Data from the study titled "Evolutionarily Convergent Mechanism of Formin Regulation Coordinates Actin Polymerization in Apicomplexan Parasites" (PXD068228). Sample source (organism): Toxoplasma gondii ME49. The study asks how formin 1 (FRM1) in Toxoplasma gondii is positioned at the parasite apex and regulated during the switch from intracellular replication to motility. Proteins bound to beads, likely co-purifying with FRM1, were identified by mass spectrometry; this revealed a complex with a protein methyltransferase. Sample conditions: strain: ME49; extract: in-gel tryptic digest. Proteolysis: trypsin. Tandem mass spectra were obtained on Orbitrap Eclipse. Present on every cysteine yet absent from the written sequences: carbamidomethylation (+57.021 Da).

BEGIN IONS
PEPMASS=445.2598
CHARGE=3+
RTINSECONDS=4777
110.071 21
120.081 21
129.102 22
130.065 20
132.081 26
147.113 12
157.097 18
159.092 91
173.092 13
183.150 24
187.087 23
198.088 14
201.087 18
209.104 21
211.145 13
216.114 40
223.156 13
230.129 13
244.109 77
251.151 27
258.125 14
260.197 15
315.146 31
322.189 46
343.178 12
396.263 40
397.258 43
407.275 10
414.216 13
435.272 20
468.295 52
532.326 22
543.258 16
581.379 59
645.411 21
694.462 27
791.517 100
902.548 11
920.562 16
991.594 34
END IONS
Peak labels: 147.113: y1 +K; 260.197: y2 +L; 397.258: y3 +H; 468.295: y4 +A; 581.379: y5 +L; 694.462: y6 +L; 791.517: y7 +P; 396.263: y7(2+); 920.562: y8 +E; 991.594: y9 +A; 157.097: b2 +VG; 343.178: b3 +W; 414.216: b4 +A; 543.258: b5 +E; 902.548: y8-H2O; 129.102: a2; 173.092: int(AE-CO); 183.150: int(PL-CO); 201.087: int(AE); 209.104: int(AH); 211.145: int(PL); 216.114: int(GW-CO); 223.156: int(HL-CO); 230.129: int(WA-CO); 244.109: int(GW); 251.151: int(HL); 258.125: int(WA); 315.146: int(GWA); 322.189: int(LAH); 435.272: int(LLAH); 532.326: int(PLLAH); 645.411: int(PLLAHL); 110.071: imm H; 159.092: imm W
Proposed sequence: VGWAEPLLAHLK
Confidence in the match: 0.99
Elemental formula: C64H100N16O15
Matched intensity: 90%
Species: Toxoplasma gondii
Residues whose order the peaks leave open: V1-G2